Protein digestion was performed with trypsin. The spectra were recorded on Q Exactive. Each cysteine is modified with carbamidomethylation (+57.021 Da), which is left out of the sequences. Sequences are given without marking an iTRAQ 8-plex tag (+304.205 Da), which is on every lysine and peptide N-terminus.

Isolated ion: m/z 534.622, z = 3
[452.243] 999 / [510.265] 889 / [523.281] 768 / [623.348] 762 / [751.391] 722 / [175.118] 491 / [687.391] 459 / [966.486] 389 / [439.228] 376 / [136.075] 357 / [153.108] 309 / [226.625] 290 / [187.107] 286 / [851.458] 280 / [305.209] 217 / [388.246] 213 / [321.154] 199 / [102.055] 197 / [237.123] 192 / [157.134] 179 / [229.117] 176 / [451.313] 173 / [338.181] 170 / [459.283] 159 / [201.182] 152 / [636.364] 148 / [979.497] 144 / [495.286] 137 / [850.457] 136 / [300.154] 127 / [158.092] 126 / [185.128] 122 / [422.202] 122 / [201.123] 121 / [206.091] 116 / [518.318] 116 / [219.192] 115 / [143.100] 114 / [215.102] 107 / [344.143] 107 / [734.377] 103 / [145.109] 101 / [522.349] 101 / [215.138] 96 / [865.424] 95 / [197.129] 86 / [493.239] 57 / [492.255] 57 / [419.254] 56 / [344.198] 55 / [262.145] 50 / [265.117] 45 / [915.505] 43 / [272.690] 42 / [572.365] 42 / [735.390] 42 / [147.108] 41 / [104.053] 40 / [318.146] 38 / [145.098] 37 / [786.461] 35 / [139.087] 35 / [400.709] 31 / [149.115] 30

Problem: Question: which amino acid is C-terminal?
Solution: That is arginine (R).

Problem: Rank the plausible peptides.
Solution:
- M[Oxidation]ALDVEIATYR - confident

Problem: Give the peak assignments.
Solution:
102.055 imm. E
104.053 imm. M
136.075 imm. Y
157.134 internal AL-CO
158.092 y(1)-NH3
175.118 y(1)
185.128 internal AL
187.107 internal DV-CO
201.123 internal LD-CO
215.102 internal DV
229.117 internal LD
237.123 internal TY-CO
265.117 internal TY
300.154 internal ALD
305.209 whole tag
321.154 y(2)-NH3
338.181 y(2)
344.143 internal DVE
422.202 y(3)-NH3
439.228 y(3)
452.243 b(1)
459.283 b(2)-CH4SO
492.255 y(4)-H2O
493.239 y(4)-NH3
495.286 a(2)
510.265 y(4)
523.281 b(2)
572.365 b(3)-CH4SO
623.348 y(5)
636.364 b(3)
687.391 b(4)-CH4SO
734.377 y(6)-H2O
751.391 b(4)
786.461 b(5)-CH4SO
850.457 b(5)
851.458 y(7)
915.505 b(6)-CH4SO
966.486 y(8)
979.497 b(6)

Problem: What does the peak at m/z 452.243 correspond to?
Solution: m/z 452.243, ion b(1), the first residue (M), charge 1+.